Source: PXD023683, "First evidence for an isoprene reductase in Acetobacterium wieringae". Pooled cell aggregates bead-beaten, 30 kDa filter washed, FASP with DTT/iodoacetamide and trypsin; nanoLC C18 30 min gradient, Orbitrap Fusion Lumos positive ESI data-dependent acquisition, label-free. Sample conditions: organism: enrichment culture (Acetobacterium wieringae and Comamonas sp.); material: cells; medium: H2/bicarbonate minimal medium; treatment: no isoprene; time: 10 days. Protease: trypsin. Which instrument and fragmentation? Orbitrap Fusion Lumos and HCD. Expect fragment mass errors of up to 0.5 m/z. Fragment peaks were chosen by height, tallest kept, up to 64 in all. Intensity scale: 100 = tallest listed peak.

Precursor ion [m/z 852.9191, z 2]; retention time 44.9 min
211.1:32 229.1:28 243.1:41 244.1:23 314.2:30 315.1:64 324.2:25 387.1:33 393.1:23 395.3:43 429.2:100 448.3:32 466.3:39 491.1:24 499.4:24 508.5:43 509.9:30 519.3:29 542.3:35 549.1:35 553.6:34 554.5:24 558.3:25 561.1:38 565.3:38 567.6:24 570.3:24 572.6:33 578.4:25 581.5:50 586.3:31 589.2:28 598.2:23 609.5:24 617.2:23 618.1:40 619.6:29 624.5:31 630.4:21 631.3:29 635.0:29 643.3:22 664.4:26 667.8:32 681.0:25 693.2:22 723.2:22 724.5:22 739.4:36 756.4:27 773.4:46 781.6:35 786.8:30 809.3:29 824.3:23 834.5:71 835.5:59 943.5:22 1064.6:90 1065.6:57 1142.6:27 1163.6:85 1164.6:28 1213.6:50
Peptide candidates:
* (carb)-AAGADIVGMDELAAMVK (possible)
Measured neutral mass: 1703.824 Da
Ions assigned: 243.1 is b3, 314.2 is b4, 429.2 is b5, 448.3 is y4, 519.3 is y5, 542.3 is b6, 1064.6 is y10, 1065.6 is y10 isotope, 1163.6 is y11, 1164.6 is y11 isotope